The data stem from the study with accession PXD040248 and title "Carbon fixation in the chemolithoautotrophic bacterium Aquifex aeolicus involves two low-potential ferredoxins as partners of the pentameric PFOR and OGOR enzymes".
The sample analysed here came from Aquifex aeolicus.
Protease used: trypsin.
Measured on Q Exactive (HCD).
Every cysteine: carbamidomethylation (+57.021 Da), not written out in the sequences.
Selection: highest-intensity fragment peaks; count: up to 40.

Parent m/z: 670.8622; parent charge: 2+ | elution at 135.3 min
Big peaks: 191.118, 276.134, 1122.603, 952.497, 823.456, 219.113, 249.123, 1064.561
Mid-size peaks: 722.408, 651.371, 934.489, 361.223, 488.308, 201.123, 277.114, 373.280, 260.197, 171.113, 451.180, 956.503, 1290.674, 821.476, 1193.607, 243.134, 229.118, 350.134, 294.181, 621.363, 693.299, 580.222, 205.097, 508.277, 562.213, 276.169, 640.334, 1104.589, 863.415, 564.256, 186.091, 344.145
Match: AFGLETAYDILK
Certainty: highly likely
Elemental formula: C63H97N13O19 | Bonds covered: 9 of 11 | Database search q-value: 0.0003 | Measured neutral mass: 1339.710 Da | Order not shown by the fragments: A1-F2, L11-K12
Fragment annotation: 260.197 y2+, 373.280 y3+, 488.308 y4+, 651.371 y5+, 722.408 y6+, 823.456 y7+, 952.497 y8+, 1122.603 y10+, 219.113 b2+, 276.134 b3+, 934.489 y8-H2O+, 1104.589 y10-H2O+, 191.118 a2+, 171.113 int. GL, 201.123 int. DI-CO, 205.097 int. FG, 229.118 int. DI, 243.134 int. LE, 350.134 int. AYD, 451.180 int. TAYD
Likely co-fragmented peptide: FEGGESLLDVFK/2 at m/z 670.84, with 294.181 y2+, 508.277 y4+, 621.363 y5+, 821.476 y7+, 1064.561 y10+, 1193.607 y11+